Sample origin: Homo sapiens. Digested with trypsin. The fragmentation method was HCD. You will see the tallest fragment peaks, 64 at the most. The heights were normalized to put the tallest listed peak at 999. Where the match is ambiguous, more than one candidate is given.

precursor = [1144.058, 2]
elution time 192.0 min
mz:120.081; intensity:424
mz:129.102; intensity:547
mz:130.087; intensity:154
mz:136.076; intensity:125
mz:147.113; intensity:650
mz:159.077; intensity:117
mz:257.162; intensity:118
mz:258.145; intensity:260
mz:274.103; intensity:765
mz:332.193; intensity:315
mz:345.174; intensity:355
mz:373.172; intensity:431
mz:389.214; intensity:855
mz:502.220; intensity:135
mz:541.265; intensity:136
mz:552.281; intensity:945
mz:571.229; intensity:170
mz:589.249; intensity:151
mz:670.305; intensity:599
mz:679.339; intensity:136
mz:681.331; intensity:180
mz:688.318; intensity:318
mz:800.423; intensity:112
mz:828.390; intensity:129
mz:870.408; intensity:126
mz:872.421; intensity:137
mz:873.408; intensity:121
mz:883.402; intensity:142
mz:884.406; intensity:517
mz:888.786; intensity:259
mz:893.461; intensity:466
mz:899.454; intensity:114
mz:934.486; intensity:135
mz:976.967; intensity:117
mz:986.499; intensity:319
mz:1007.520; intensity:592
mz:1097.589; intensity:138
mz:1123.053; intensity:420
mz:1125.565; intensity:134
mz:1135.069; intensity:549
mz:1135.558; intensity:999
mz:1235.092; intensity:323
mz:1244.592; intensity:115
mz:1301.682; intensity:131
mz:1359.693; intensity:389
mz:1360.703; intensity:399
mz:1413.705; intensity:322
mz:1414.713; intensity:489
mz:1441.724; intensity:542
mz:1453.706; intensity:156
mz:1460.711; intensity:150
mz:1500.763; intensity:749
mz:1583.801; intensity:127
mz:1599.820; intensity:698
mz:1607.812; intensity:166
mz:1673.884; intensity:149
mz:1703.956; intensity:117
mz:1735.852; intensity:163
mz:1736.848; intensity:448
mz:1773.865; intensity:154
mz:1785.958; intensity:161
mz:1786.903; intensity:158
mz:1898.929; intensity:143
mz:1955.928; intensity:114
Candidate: SADVESVVSGTLRSAFEYGGQK
Reliability: 90%
Also possible: none
PTMs: none; Explained intensity: 68%; Cleavages seen: 15 of 21; Protein: Delta-1-pyrroline-5-carboxylate dehydrogenase, mitochondrial (ALDH4A1, P30038); Observed mass: 2286.101 Da; Order not shown by the fragments: S1-A2, G10-R13, S14-A15, G20-Q21
Fragment matches:
147.113 y1
332.193 y3
389.214 y4
552.281 y5
681.331 y6
828.390 y7
1413.705 y13
1500.763 y14
1599.820 y15
800.423 y15²⁺
893.461 y17²⁺
1007.520 y19²⁺
159.077 b2
274.103 b3
373.172 b4
502.220 b5
589.249 b6
688.318 b7
1301.682 b13
1735.852 b17
1898.929 b18
1955.928 b19
129.102 y1-H2O
130.087 y1-NH3
257.162 y2-H2O
258.145 y2-NH3
571.229 b6-H2O
670.305 b7-H2O
1441.724 b15-H2O
1135.069 precursor-H2O²⁺
1135.558 precursor-NH3²⁺
120.081 F immonium
136.076 Y immonium
1414.713 y13+i